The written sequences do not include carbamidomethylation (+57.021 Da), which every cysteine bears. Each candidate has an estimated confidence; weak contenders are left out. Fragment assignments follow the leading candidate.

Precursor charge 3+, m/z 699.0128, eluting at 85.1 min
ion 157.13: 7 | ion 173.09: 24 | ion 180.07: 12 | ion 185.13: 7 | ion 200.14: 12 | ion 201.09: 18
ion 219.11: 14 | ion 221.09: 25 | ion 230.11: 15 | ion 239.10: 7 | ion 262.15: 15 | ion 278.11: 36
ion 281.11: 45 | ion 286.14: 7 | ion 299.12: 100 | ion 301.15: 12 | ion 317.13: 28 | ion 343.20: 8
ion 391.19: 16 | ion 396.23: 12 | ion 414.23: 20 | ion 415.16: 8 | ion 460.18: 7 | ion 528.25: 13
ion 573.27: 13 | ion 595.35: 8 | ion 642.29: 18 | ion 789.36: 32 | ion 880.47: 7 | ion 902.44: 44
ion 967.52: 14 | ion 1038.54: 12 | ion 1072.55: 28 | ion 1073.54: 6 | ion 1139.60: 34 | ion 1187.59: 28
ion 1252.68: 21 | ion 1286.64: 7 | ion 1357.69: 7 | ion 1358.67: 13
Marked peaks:
262.15 y2 +SR
391.19 y3 +E
528.25 y4 +H
642.29 y5 +N
789.36 y6 +F
902.44 y7 +L
1072.55 y9 +GI
1187.59 y10 +N[Deamidated]
1286.64 y11 +V
1357.69 y12 +A
201.09 b2 +EA
460.18 b4-H2O
573.27 b5-H2O
173.09 a2
286.14 int(AVN[Deamidated])
Proposed sequence: EAYNLFAVN[Deamidated]GILFNHESR - strong
Modifications: deamidation on N9
Theoretical neutral mass: 2094.0171 Da
Precursor error: -0.2 ppm
Intensity explained: 37%
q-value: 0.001
Species: Helicobacter pylori
Precursor neutral mass: 2094.017 Da

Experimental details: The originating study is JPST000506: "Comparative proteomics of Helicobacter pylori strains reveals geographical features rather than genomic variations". Conditions of this sample: organism: Helicobacter pylori. Proteins were cut into peptides with trypsin.